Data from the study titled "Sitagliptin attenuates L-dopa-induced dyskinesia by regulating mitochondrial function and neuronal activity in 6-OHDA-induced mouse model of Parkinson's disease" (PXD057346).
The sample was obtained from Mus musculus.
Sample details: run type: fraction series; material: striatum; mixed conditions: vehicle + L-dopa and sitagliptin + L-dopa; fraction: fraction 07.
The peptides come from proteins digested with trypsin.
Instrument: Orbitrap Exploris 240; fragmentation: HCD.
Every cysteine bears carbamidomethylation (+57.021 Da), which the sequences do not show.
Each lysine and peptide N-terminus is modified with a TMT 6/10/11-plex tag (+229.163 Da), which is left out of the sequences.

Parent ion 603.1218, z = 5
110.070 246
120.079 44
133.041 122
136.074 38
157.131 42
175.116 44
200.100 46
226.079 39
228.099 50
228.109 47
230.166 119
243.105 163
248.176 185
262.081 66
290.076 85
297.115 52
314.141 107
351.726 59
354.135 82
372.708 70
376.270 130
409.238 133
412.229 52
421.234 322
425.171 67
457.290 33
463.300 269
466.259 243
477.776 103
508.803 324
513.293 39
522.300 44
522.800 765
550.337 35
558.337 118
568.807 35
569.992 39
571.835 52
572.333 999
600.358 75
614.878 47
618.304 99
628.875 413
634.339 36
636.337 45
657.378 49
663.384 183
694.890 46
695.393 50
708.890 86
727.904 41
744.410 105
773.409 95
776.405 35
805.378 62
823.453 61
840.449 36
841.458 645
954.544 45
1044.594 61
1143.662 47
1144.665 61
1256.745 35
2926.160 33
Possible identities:
- KDDGGIVICEAQNQALPSGHSK - very strong, 99%
Modified residues: only the fixed ones
Elemental formula: C120[13C]12H218N33[15N]3O41S
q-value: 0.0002
Protein: Cell adhesion molecule 4 (Cadm4, Q8R464)
Residues: 191-212
Identified fragments: b7²⁺ 572.33 | b6²⁺ 522.80 | y6 841.46 | b8²⁺ 628.88 | y6²⁺ 421.23 | y2 463.30 | immonium H 110.07 | b5²⁺ 466.26 | internal-QN 243.11 | b3²⁺ 409.24 | y1 376.27 | immonium C(cam) 133.04 | cleaved tag 230.17 | internal-AQN 314.14 | y5 744.41 | y7²⁺ 477.78 | b10²⁺ 773.41 | b9²⁺ 708.89 | internal-CE 290.08 | y3 600.36 | y5²⁺ 372.71 | internal-CE-CO 262.08 | y6-H2O 823.45 | b7 isotope 1144.67 | b6 1044.59 | b2²⁺ 351.73 | y6-H2O²⁺ 412.23 | y4 657.38 | b7 1143.66 | internal-AQ 200.10 | y7 954.54 | y8²⁺ 513.29 | y10²⁺ 634.34 | y9-NH3²⁺ 568.81 | b8 1256.75